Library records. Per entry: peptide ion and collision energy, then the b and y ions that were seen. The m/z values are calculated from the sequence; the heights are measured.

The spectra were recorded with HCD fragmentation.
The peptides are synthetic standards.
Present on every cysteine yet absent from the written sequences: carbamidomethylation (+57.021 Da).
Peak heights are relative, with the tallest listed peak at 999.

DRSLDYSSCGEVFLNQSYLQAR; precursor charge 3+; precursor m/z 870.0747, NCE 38
175.119:544 [y1]
246.156:267 [y2]
272.135:73 [b2]
374.215:262 [y3]
472.251:144 [b4]
487.299:339 [y4]
587.278:882 [b5]
650.362:338 [y5]
737.394:662 [y6]
750.342:291 [b6]
837.374:233 [b7]
865.453:411 [y7]
924.406:154 [b8]
979.496:909 [y8]
1084.436:154 [b9]
1092.580:489 [y9]
1141.458:283 [b10]
1239.648:435 [y10]
1270.500:999 [b11]
1338.716:120 [y11]
1369.569:282 [b12]
1516.637:59 [b13]

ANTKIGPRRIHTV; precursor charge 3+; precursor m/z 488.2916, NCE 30
118.086:7 [y1]
186.087:156 [b2]
219.134:24 [y2]
287.135:22 [b3]
439.770:13 [y7^2]
468.280:168 [y8^2]
469.277:19 [y4]
524.822:288 [y9^2]
528.314:10 [b5]
588.870:359 [y10^2]
622.870:23 [b11^2]
639.394:999 [y11^2]
673.394:15 [b12^2]
682.388:60 [b7]
696.415:210 [y12^2]

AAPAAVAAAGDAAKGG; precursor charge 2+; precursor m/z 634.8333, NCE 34
133.061:9 [y2]
143.081:84 [b2]
240.134:999 [b3]
261.156:334 [y3]
311.171:304 [b4]
332.193:119 [y4]
359.180:4 [y9^2]
382.208:298 [b5]
403.230:146 [y5]
444.233:6 [y11^2]
481.277:261 [b6]
515.270:6 [y13^2]
518.257:41 [y6]
552.314:138 [b7]
563.796:232 [y14^2]
575.278:209 [y7]
599.315:20 [y15^2]
623.351:48 [b8]
646.315:215 [y8]
694.388:16 [b9]
717.353:306 [y9]
788.390:512 [y10]
866.437:44 [b11]
887.458:232 [y11]
937.474:7 [b12]
958.495:211 [y12]
1029.532:110 [y13]
1126.585:52 [y14]

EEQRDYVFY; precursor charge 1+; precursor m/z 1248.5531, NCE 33
259.092:35 [b2]
329.150:57 [y2]
387.151:60 [b3]
543.252:238 [b4]
658.279:486 [b5]
821.342:108 [b6]
862.409:83 [y6]
920.411:155 [b7]
990.468:999 [y7]
1067.479:299 [b8]
1119.510:225 [y8]

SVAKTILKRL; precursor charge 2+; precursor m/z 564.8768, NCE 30
132.102:135 [y1]
187.108:334 [b2]
258.145:82 [b3]
288.203:78 [y2]
416.298:115 [y3]
436.308:309 [y7^2]
471.827:593 [y8^2]
487.287:95 [b5]
499.329:102 [b9^2]
529.382:194 [y4]
642.466:350 [y5]
743.514:999 [y6]
871.609:285 [y7]
942.646:470 [y8]

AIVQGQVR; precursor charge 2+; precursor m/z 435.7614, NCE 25
175.119:35 [y1]
185.128:447 [b2]
274.187:20 [y2]
284.197:90 [b3]
294.167:49 [y5^2]
343.701:349 [y6^2]
400.243:20 [y7^2]
402.246:18 [y3]
412.255:13 [b4]
459.267:557 [y4]
587.326:715 [y5]
597.336:3 [b6]
686.394:999 [y6]
799.478:10 [y7]

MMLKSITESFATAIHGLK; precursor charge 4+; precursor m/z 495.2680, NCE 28
147.113:221 [y1]
263.088:323 [b2]
370.227:388 [y7^2]
405.745:447 [y8^2]
425.563:183 [y12^3]
454.277:470 [y4]
479.279:316 [y9^2]
522.795:453 [y10^2]
534.966:198 [y15^3]
567.361:316 [y5]
572.661:361 [y16^3]
587.317:174 [y11^2]
616.341:675 [y17^3]
637.841:175 [y12^2]
638.398:268 [y6]
737.899:341 [y14^2]
739.446:999 [y7]
810.483:583 [y8]
1044.584:178 [y10]

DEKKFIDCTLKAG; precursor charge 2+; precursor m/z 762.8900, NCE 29
245.077:87 [b2]
275.171:609 [y3]
373.172:100 [b3]
388.255:82 [y4]
501.267:294 [b4]
576.808:92 [y10^2]
625.808:209 [b10^2]
640.855:513 [y11^2]
648.335:327 [b5]
649.334:419 [y6]
689.855:709 [b11^2]
705.376:364 [y12^2]
725.374:999 [b12^2]
761.419:242 [b6]
764.361:273 [y7]
876.446:268 [b7]
877.445:319 [y8]
1024.513:419 [y9]
1137.525:152 [b9]
1152.608:283 [y10]
1250.609:363 [b10]

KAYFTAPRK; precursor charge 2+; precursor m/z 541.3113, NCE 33
147.113:35 [y1]
200.139:157 [b2]
360.214:27 [y6^2]
363.203:109 [b3]
400.267:98 [y3]
441.745:106 [y7^2]
468.259:64 [b8^2]
471.304:151 [y4]
477.264:317 [y8^2]
510.271:67 [b4]
572.352:554 [y5]
719.420:615 [y6]
882.483:999 [y7]
935.510:30 [b8]
953.520:870 [y8]

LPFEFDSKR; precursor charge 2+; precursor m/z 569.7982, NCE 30
175.119:55 [y1]
211.144:83 [b2]
303.214:3 [y2]
326.674:5 [y5^2]
358.213:22 [b3]
390.246:61 [y3]
391.196:11 [y6^2]
464.730:105 [y7^2]
487.255:30 [b4]
505.273:49 [y4]
513.256:999 [y8^2]
634.324:4 [b5]
652.341:156 [y5]
749.350:15 [b6]
781.384:223 [y6]
928.452:330 [y7]
964.477:4 [b8]
1025.505:100 [y8]